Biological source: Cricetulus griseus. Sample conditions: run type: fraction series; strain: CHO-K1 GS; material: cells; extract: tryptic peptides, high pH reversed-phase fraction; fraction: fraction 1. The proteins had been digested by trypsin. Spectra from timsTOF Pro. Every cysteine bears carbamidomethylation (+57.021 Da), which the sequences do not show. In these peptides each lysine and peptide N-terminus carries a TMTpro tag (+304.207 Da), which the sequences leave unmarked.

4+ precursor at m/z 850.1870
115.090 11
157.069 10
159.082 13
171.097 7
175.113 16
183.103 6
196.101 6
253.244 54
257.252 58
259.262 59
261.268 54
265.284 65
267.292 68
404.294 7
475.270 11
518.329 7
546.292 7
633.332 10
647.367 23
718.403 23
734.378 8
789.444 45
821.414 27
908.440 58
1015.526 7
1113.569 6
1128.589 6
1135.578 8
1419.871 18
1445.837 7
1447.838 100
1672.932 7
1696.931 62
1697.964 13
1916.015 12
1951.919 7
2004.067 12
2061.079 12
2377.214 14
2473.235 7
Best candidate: VNEAAPEKPQEDSGTTGGISSTSASVNR (almost certain)
Mods: only the fixed ones
Elemental formula: C128[13C]14H235N37[15N]4O54
Calculated mass: 3396.7254 Da
Explained intensity: 41%
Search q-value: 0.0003
Measured neutral mass: 3396.719 Da
Annotated peaks:
475.270 → y(4)
518.329 → b(2)
546.292 → y(5)
633.332 → y(6)
647.367 → b(3)
718.403 → b(4)
734.378 → y(7)
789.444 → b(5)
821.414 → y(8)
908.440 → y(9)
1015.526 → b(7)
1135.578 → y(12)
1447.838 → b(8)
1672.932 → b(10)
2004.067 → b(13)
2061.079 → b(14)
2377.214 → b(18)
2473.235 → b(19)-NH3